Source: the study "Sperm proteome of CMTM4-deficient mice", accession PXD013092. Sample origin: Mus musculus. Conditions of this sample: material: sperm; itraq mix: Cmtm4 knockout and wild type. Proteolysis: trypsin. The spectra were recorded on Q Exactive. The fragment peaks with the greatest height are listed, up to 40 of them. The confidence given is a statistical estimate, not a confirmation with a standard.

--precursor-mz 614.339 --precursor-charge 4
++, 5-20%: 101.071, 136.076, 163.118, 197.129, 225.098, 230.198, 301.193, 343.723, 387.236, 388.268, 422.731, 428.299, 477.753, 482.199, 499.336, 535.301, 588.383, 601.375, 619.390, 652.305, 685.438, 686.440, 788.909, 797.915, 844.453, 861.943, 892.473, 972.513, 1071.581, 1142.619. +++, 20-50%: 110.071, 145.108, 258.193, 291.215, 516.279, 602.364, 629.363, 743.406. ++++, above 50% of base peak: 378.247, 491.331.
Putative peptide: [iTRAQ4plex]-IEELNTQVAVHSEQIQISK[iTRAQ4plex]
Confidence: 99%
Formula: C101[13C]6H180N28[15N]2O35
Theoretical neutral mass: 2453.3369 Da
Share of listed intensity explained: 80%
Bond coverage: 15 of 18
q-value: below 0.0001
Protein: Keratin, type I cytoskeletal 19 (Krt19, P19001)
Residues: 278-296
Precursor neutral mass: 2453.327 Da
Annotated peaks: Imm-Q 101.07; Imm-H 110.07; cleaved tag 145.11; int HS 225.10; a1 230.20; b1 258.19; y1 291.22; y4-18^2 301.19; y2 378.25; b2 387.24; int HSEQ 482.20; y3 491.33; b3 516.28; y4-18 601.38; y4-17 602.36; y4 619.39; b4 629.36; b5 743.41; b13-18^2 788.91; b13^2 797.92; b6 844.45; b14^2 861.94; b7 972.51; b8 1071.58; b9 1142.62